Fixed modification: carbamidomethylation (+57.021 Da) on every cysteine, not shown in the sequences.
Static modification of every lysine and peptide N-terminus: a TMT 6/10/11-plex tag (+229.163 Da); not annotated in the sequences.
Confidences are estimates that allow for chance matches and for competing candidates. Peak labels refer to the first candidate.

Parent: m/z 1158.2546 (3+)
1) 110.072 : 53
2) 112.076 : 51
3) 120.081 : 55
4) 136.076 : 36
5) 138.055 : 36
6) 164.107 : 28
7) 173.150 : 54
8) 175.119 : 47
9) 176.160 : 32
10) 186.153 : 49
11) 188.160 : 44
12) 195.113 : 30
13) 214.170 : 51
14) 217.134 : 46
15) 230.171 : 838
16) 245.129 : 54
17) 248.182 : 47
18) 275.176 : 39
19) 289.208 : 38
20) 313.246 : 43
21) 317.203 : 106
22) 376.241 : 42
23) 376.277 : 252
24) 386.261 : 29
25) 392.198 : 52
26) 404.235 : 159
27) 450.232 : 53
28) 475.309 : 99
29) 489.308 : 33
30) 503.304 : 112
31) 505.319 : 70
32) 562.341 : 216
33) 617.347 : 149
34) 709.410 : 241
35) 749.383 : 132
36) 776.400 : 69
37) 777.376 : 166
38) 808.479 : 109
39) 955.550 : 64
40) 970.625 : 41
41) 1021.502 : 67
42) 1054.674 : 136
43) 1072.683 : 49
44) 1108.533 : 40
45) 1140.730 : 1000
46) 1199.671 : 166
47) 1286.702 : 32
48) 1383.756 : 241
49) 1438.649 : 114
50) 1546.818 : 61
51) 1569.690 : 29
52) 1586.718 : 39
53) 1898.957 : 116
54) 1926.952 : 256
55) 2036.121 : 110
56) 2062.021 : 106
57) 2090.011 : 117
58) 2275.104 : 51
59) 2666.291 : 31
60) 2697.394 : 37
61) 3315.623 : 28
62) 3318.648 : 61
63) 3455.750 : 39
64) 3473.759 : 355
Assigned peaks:
cleaved tag 230.171
b13 1926.952
y1 376.277
y4 709.410
y10 1383.756
y3 562.341
b5 777.376
y8 1199.671
b2 404.235
b4 617.347
a5 749.383
b14 2090.011
a13 1898.957
b11 1438.649
b3 503.304
y5 808.479
b1 317.203
a14 2062.021
a3 475.309
y2 505.319
b7 1021.502
y6 955.550
y11 1546.818
immonium F 120.081
int(PF) 245.129
int(PFF) 392.198
int(PF-CO) 217.134
a2 376.241
b8 1108.533
a1 289.208
immonium Y 136.076
int(MK) 489.308
y9 1286.702
b12 1569.690
Candidate: SSVNCPFSSQDMKYPSPFFVFGEK
Estimated probability: 99%
Lower-ranked matches: none
Chemical formula: C151[13C]12H241N32[15N]3O44S2
Calculated monoisotopic mass: 3471.7452 Da
Error: -0.9 ppm
Share of listed intensity explained: 62%
Organism: Homo sapiens
Neutral mass: 3471.742 Da
Order not fixed by the main ion series: P6-F7, S9-D11, P17-F18

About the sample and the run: The sample under study is from Homo sapiens. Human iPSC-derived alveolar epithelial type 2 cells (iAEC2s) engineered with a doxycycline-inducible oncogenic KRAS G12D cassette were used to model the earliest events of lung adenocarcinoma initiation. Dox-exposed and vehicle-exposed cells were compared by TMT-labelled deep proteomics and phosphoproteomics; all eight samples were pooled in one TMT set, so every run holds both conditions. The sample: strain: iPSC line with NKX2-1 GFP and SFTPC tdTomato reporters; material: iPSC-derived alveolar epithelial type 2 cells; genotype: doxycycline-inducible KRAS G12D in AAVS1; extract: whole proteome; tmt mix: doxycycline vs vehicle. Proteins were cut into peptides with trypsin. The spectra were recorded on Q Exactive HF-X. Peaks come from MaxQuant's processed lists, in which most multiply charged fragments are given as 1+.